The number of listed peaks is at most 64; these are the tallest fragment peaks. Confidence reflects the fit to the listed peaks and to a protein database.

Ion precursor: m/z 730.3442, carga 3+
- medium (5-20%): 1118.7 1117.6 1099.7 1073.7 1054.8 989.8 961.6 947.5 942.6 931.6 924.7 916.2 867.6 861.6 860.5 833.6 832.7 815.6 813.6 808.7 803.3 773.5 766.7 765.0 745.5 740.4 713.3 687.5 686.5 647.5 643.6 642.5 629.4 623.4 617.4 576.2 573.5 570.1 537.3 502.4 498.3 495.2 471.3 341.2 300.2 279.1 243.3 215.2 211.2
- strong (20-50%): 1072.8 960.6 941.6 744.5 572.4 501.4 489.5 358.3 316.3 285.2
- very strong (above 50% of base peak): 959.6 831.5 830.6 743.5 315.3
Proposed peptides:
#1 GINPIM(ox)MSAGELESGNAGEPAK (moderate, 80%)
#2 GINPIMM(ox)SAGELESGNAGEPAK (very weak, 20%)
The fragments leave the site open.
Assignments under the best match: 830.6 = y9+, 315.3 = y3+, 959.6 = y10+, 831.5 = y9+ M+1, 743.5 = y8+, 960.6 = y10+ M+1, 285.2 = b3+, 744.5 = y8+ M+1, 501.4 = y5+, 941.6 = y10-H2O+, 572.4 = y6+, 1072.8 = y11+, 1117.6 = b11+, 773.5 = b7+, 931.6 = b9+, 942.6 = y10-H2O+ M+1, 1118.7 = b11+ M+1, 1073.7 = y11+ M+1, 686.5 = y7+, 642.5 = b6+, 860.5 = b8+

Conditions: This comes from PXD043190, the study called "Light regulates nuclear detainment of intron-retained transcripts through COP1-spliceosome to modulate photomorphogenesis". Material from Arabidopsis thaliana was analysed. Conditions of this sample: genotype: DCS4 overexpression (Flag tag); treatment: immunoprecipitation bait DCS4 (Flag tag). Proteins were proteolysed with trypsin. Acquired on Orbitrap Fusion with HCD. Low-resolution MS/MS; allow 0.5 m/z on fragment masses.